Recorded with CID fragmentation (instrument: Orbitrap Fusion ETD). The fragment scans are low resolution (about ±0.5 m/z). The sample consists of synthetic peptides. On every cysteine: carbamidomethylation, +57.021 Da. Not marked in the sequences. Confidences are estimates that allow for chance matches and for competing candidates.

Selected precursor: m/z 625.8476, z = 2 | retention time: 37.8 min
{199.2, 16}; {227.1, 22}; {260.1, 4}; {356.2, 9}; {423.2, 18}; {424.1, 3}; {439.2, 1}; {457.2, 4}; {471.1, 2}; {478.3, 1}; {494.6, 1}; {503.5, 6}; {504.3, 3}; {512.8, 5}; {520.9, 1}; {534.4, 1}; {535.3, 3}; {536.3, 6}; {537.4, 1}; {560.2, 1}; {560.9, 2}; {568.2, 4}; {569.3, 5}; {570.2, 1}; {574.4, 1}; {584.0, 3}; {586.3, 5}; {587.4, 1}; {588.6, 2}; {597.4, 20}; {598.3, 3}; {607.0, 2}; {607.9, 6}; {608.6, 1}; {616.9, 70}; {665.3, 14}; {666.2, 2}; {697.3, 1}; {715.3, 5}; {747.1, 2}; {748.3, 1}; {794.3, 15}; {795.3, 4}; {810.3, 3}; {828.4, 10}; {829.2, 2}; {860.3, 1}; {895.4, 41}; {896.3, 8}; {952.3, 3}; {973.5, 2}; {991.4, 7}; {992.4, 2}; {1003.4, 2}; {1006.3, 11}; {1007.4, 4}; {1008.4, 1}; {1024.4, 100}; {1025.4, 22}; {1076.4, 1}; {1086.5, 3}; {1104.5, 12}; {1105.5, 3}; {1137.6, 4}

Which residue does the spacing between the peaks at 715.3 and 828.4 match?
The gap equals 113.1 and corresponds to leucine or isoleucine (L/I), which has a residue mass of 113.1.

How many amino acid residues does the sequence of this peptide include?
Peptide length = 10 residues.

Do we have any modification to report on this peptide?
None.

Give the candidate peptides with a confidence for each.
LLETEEIYIK 0.99

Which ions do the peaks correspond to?
* 260.1 = y2
* 423.2 = y3
* 536.3 = y4
* 665.3 = y5
* 794.3 = y6
* 895.4 = y7
* 1024.4 = y8
* 512.8 = y8(2+)
* 1137.6 = y9
* 227.1 = b2
* 356.2 = b3
* 457.2 = b4
* 586.3 = b5
* 715.3 = b6
* 828.4 = b7
* 991.4 = b8
* 1104.5 = b9
* 1006.3 = y8-H2O
* 568.2 = b5-H2O
* 810.3 = b7-H2O
* 1086.5 = b9-H2O
* 199.2 = a2
* 616.9 = precursor-H2O(2+)
* 424.1 = y3+i
* 537.4 = y4+i
* 587.4 = b5+i
* 666.2 = y5+i
* 795.3 = y6+i
* 829.2 = b7+i
* 896.3 = y7+i
* 992.4 = b8+i
* 1025.4 = y8+i
* 1105.5 = b9+i

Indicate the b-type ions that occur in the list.
b2, b3, b4, b5, b6, b7, b8 and b9.

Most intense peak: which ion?
The peak at m/z 1024.4 is y8: the last 8 residues (ETEEIYIK), charge 1+.

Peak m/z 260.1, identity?
The peak at m/z 260.1 belongs to y2, i.e. the last 2 residues (IK), charge 1+.

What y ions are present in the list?
y2, y3, y4, y5, y6, y7, y8 and y9.